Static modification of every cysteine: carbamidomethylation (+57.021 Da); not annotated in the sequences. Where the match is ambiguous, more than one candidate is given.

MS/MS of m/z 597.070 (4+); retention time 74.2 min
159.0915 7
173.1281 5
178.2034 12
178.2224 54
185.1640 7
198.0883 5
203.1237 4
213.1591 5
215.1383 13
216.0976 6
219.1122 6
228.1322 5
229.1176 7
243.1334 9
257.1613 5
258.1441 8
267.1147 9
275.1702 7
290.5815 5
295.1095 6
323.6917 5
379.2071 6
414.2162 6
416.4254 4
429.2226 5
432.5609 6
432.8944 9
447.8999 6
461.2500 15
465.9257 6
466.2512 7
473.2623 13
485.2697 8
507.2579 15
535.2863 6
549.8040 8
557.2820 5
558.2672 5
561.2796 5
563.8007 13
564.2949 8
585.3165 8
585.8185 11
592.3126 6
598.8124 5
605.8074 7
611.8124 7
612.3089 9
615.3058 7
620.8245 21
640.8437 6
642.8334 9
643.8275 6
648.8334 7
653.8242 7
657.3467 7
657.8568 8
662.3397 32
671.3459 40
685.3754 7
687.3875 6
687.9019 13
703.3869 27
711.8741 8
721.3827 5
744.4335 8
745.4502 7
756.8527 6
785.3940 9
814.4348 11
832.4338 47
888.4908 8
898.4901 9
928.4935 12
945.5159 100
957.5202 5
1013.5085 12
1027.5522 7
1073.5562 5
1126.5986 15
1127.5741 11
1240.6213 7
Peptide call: LEK[+114.0429]HYLDINTVLEK[+114.0429]WQK (confidence 0.75)
Peak assignments: immonium W 159.0915, int(VL-28) 185.1640, int(NT-18) 198.0883, int(VL) 213.1591, a2 215.1383, int(NT) 216.0976, int(LD) 229.1176, b2 243.1334, y2-18 257.1613, y2-17 258.1441, y2 275.1702, b9^3+ 414.2162, int(K[+114.0429]W) 429.2226, b10^3+ 447.8999, y3 461.2500, y6^2+ 473.2623, b3 485.2697, b7^2+ 507.2579, int(K[+114.0429]WQ) 557.2820, int(EK[+114.0429]W) 558.2672, b8^2+ 563.8007, b9-18^2+ 611.8124, b9-17^2+ 612.3089, b9^2+ 620.8245, b10-18^2+ 662.3397, b10^2+ 671.3459, y4-18 685.3754, y4 703.3869, b11-18^2+ 711.8741, b5 785.3940, y5-18 814.4348, y5 832.4338, b6 898.4901, y6-17 928.4935, y6 945.5159, b7 1013.5085, y7-17 1027.5522, b8 1126.5986, y16-18^2+ 1127.5741, b9 1240.6213

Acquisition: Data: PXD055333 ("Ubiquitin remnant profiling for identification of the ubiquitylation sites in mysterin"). The sample derives from Homo sapiens. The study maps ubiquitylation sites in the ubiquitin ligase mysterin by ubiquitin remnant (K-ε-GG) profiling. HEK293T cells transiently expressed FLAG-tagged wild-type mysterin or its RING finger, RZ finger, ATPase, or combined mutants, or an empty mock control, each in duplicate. The proteins were cleaved with trypsin. Setup: Orbitrap Fusion Lumos, HCD.